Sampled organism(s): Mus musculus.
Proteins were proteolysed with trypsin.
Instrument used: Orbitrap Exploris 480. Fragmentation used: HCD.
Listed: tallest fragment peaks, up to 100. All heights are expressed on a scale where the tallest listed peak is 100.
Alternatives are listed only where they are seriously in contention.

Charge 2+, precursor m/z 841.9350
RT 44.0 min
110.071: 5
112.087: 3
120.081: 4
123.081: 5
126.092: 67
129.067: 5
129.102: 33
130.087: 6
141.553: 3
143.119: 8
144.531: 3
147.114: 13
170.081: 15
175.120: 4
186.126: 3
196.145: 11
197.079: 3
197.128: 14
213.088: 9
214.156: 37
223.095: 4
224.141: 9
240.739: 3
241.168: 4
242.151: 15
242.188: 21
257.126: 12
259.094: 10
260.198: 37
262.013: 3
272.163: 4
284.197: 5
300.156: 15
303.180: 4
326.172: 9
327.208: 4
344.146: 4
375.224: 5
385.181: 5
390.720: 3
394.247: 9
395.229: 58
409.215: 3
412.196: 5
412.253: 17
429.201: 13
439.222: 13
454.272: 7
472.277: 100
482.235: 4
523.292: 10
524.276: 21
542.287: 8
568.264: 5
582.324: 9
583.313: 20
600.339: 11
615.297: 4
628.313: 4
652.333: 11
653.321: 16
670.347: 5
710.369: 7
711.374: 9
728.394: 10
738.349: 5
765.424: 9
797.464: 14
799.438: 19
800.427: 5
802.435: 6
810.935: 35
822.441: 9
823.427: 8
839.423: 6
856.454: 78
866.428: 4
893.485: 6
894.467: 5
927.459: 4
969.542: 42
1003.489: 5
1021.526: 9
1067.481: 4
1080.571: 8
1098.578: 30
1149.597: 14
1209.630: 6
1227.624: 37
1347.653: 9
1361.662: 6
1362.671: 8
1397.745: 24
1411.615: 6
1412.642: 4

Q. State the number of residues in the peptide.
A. 14 residues.

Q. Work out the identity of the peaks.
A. 147.11 y1, 260.20 y2, 375.22 y3, 472.28 y4, 600.34 y5, 728.39 y6, 799.44 y7, 856.45 y8, 969.54 y9, 1098.58 y10, 1227.62 y11, 242.15 b2, 129.10 y1-H2O, 130.09 y1-NH3, 242.19 y2-H2O, 454.27 y4-H2O, 582.32 y5-H2O, 583.31 y5-NH3, 711.37 y6-NH3, 839.42 y8-NH3, 1080.57 y10-H2O, 1209.63 y11-H2O, 224.14 b2-H2O, 439.22 b3-NH3, 568.26 b4-NH3, 866.43 b7-H2O, 214.16 a2, 129.07 int. GA, 213.09 int. PD, 257.13 int. QQ, 259.09 int. EE, 300.16 int. ELG, 326.17 int. PDL, 344.15 int. K[+86.0004]E, 385.18 int. GAQQ, 429.20 int. EELG

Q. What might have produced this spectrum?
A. QLK[+86.0004]EELGAQQPDLK
Confidence: 0.99

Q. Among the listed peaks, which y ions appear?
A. y1, y2, y3, y4, y5, y6, y7, y8, y9, y10 and y11.